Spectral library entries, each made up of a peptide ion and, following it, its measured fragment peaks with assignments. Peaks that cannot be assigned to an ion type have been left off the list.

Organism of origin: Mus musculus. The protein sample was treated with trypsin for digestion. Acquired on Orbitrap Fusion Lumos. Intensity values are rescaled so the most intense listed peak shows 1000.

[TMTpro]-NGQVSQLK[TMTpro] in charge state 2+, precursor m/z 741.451
'305.213','336' <cleaved tag>
'419.256','353' <b1>
'451.318','1000' <y1>
'564.399','244' <y2>
'576.341','115' <a3>
'604.334','662' <b3>
'675.405','136' <a4>
'692.460','130' <y3>
'703.401','368' <b4>
'762.457','143' <y4-NH3>
'779.490','665' <y4>
'790.433','156' <b5>
'878.556','250' <y5>
'918.489','243' <b6>
'1031.568','299' <b7>
'1063.634','179' <y7>
Assignment confidence: 0.99